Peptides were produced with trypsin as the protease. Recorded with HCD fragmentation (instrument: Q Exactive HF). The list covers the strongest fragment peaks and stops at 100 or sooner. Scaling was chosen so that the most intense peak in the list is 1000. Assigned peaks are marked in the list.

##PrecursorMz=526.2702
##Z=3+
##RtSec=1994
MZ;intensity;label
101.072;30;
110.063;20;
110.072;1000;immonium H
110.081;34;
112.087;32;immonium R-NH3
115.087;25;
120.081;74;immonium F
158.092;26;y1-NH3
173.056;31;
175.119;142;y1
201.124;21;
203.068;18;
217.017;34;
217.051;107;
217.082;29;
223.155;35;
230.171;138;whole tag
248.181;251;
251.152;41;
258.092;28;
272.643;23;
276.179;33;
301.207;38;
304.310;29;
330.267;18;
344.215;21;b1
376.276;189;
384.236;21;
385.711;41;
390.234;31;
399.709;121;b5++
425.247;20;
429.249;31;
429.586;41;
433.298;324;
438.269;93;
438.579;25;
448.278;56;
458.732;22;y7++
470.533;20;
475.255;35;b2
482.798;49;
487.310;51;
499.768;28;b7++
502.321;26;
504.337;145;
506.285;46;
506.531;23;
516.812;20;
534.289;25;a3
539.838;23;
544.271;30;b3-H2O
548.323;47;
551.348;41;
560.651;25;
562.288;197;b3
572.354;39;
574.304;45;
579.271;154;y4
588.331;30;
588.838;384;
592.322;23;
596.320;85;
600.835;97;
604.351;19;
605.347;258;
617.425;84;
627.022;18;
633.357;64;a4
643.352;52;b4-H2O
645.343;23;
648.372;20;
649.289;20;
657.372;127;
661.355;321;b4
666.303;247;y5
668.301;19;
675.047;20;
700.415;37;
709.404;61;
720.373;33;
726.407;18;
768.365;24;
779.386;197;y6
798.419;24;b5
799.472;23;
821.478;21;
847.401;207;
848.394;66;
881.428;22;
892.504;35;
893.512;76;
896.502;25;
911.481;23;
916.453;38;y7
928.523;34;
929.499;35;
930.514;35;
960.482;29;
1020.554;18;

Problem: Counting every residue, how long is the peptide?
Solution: A total of 11 residues.

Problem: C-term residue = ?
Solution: Arginine (R)

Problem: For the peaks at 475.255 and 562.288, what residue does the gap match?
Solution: The spacing comes out at 87.033. That corresponds to serine (S), residue mass 87.032.

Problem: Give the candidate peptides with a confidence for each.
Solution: [TMT6plex]-NMSVHLSPC[Carbamidomethyl]FR
Assignment confidence: 0.99
Likely interfering peptide: [TMT6plex]-AHLVEVQGLQVR, charge 3, m/z 526.65; its peaks: b2 438.269, b3 551.348, y5 572.354, y6 700.415, y8 928.523